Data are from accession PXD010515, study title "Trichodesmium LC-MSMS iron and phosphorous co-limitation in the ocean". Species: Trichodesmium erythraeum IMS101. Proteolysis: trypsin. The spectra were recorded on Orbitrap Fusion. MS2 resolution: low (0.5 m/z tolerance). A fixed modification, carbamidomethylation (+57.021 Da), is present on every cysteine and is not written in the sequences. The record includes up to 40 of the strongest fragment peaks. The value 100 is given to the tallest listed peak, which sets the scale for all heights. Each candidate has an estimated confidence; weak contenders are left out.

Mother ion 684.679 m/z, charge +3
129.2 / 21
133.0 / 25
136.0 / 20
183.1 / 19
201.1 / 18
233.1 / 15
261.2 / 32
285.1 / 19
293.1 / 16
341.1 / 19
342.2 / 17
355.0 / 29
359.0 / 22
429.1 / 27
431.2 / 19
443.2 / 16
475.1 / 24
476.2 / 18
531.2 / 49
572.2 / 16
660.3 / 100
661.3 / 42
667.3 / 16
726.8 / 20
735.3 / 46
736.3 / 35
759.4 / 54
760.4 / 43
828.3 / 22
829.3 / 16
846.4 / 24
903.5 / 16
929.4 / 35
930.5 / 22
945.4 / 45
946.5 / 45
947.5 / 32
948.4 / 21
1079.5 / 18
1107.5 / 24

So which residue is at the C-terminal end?
K, that is, lysine.

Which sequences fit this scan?
RFNIEVSTCPIMETLNK, probability 0.99

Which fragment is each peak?
y2	261.2
y4	475.1
b4	531.2
b5	660.3
b5 isotope	661.3
y6	735.3
b6	759.4
b7-H2O	828.3
b7	846.4
b8-H2O	929.4
b8-H2O isotope	930.5
y8	945.4
b9	1107.5

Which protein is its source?
Aminotransferase, class V (Tery_0185, Q119Z8), residues 128 to 144.

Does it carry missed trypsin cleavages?
1 (after R1).

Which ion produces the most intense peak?
Ion: b5. m/z: 660.3. Corresponds to the first 5 residues (RFNIE), charge 1+.